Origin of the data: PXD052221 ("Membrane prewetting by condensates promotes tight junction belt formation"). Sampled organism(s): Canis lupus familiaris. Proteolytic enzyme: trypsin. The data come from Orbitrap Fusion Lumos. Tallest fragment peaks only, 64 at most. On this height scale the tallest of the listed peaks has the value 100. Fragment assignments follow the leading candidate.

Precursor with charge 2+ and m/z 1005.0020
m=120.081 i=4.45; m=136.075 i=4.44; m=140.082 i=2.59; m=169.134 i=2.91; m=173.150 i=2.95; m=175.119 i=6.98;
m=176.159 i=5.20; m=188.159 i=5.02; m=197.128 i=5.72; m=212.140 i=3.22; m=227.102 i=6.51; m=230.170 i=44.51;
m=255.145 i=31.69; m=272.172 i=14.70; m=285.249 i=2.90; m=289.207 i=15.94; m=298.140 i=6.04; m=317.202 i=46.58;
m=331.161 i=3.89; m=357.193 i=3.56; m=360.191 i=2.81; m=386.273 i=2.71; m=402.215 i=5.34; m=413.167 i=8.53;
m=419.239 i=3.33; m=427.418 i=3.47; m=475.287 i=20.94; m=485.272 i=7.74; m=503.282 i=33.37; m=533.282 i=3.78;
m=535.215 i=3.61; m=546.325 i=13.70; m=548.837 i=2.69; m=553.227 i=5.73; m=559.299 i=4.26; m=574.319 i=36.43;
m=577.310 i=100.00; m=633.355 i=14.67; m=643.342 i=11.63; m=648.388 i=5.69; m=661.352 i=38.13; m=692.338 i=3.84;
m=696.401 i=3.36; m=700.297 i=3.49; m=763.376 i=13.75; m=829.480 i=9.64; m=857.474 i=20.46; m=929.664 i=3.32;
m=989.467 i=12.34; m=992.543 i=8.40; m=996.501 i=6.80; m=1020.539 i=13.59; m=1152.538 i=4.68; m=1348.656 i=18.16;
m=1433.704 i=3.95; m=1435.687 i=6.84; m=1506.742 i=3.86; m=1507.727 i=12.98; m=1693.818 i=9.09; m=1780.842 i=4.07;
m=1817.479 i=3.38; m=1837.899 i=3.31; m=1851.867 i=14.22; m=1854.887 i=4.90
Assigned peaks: 175.119 = y1 +R, 272.172 = y2 +P, 419.239 = y3 +F, 577.310 = y5 +GT, 692.338 = y6 +D, 763.376 = y7 +A, 989.467 = y9 +PE, 1152.538 = y10 +Y, 1348.656 = y12 +PV, 1435.687 = y13 +S, 317.202 = b1 +[TMT6plex]-S, 503.282 = b2 +W, 574.319 = b3 +A, 661.352 = b4 +S, 857.474 = b6 +PV, 1020.539 = b7 +Y, 255.145 = y2-NH3, 402.215 = y3-NH3, 559.299 = y5-H2O, 485.272 = b2-H2O, 643.342 = b4-H2O, 289.207 = a1, 475.287 = a2, 546.325 = a3, 633.355 = a4, 829.480 = a6, 992.543 = a7, 169.134 = internal PV-CO, 197.128 = internal PV, 227.102 = internal PE, 298.140 = internal PEA, 360.191 = internal PVY, 413.167 = internal PEAD, 120.081 = immonium F, 136.075 = immonium Y, 230.170 = intact tag
Suggested sequence: [TMT6plex]-SWASPVYPEADGTFPR
Assignment confidence: firm
Elemental formula: C90[13C]4H134N21[15N]O27
Cleavages seen: 12 of 15
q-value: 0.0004
Precursor neutral mass: 2007.989 Da
Residues whose order the peaks leave open: P5-V6, P8-E9, G12-T13